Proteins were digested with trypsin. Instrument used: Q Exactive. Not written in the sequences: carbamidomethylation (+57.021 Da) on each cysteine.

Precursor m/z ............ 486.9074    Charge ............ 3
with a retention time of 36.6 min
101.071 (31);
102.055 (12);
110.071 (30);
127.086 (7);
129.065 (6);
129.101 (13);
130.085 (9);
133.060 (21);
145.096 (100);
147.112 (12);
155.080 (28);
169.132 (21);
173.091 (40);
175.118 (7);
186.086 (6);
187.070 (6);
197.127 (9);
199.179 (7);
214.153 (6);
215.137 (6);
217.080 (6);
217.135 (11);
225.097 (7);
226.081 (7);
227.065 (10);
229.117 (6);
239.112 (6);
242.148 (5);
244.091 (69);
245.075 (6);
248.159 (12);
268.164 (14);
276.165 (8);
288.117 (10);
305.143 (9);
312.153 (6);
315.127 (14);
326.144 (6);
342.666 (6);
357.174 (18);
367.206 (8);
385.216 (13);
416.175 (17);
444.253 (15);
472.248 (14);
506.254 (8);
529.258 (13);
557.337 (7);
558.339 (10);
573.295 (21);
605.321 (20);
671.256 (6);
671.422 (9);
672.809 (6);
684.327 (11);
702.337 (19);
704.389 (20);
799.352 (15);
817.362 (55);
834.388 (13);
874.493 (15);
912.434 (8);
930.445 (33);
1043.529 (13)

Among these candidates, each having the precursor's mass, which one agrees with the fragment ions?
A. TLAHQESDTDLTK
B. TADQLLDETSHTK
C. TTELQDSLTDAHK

Candidate B, TADQLLDETSHTK.

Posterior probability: 99%
Fragment annotation: 147.112: y1, 248.159: y2, 385.216: y3, 472.248: y4, 573.295: y5, 702.337: y6, 817.362: y7, 930.445: y8, 1043.529: y9, 173.091: b2, 288.117: b3, 416.175: b4, 529.258: b5, 129.101: y1-H2O, 130.085: y1-NH3, 367.206: y3-H2O, 684.327: y6-H2O, 342.666: y6-H2O 2+, 799.352: y7-H2O, 912.434: y8-H2O, 155.080: b2-H2O, 145.096: a2, 187.070: internal AD, 214.153: internal QL-CO, 217.080: internal DE-CO, 225.097: internal SH, 227.065: internal DE-H2O, 229.117: internal LD, 239.112: internal HT, 242.148: internal QL, 244.091: internal DQ, 245.075: internal DE, 315.127: internal ADQ, 326.144: internal TSH, 357.174: internal DQL, 101.071: immonium Q, 102.055: immonium E, 110.071: immonium H